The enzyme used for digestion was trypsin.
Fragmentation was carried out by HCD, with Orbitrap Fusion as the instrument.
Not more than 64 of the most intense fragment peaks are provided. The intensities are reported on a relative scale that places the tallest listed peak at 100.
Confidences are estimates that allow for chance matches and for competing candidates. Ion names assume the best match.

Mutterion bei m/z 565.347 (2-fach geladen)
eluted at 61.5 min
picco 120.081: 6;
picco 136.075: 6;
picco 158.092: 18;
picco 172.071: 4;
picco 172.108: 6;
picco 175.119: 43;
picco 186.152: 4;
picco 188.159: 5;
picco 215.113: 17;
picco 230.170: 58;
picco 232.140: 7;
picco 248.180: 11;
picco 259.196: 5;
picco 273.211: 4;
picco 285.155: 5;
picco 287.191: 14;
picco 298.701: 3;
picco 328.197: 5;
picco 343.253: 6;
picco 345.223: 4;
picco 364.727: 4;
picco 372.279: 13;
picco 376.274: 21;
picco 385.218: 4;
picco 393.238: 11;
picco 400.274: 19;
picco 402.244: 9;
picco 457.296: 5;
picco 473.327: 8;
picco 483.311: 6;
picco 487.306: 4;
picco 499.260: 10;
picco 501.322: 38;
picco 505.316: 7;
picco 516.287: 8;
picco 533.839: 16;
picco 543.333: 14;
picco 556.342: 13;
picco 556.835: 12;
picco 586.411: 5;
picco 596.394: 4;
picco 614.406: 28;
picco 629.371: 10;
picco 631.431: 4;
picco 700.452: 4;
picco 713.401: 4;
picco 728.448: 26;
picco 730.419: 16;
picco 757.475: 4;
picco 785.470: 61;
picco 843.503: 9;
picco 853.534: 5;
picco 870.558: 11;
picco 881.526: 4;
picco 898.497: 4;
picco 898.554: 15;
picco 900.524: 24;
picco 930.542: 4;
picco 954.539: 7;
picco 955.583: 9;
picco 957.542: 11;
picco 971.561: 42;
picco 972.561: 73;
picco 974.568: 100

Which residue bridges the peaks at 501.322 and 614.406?
Measured gap 113.084 versus residue mass 113.084: a match to leucine or isoleucine (L/I).

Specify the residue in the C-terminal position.
Arginine (R).

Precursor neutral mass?
M = (m/z − 1.00728) × 2 = 1128.679 Da.

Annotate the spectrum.
b6 at 785.470, intact tag at 230.170, y1 at 175.119, b3 at 501.322, b4 at 614.406, b5 at 728.448, b2 at 400.274, y1-NH3 at 158.092, y2-NH3 at 215.113, y7 at 730.419, b7 at 898.554, b1 at 287.191, prec-H2O^2 at 556.342, a2 at 372.279, prec-NH3^2 at 556.835, a7 at 870.558, y6 at 629.371, y5-NH3 at 499.260, y8 at 843.503, y4 at 402.244, b8 at 955.583, a3 at 473.327, y5 at 516.287, y2 at 232.140, b3-H2O at 483.311, a4 at 586.411, y3-NH3 at 328.197, internal-LNG at 285.155, a1 at 259.196, y4-NH3 at 385.218, a6 at 757.475, internal-NG at 172.071, a5 at 700.452, y3 at 345.223, b4-H2O at 596.394, b7-NH3 at 881.526

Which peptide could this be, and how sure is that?
[TMT6plex]-GLTLNGLGR
Match probability: 0.99

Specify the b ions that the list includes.
b1, b2, b3, b4, b5, b6, b7 and b8.

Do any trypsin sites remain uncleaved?
Zero.

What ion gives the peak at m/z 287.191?
m/z 287.191 is assigned as b1, that is, the first residue (G), charge 1+.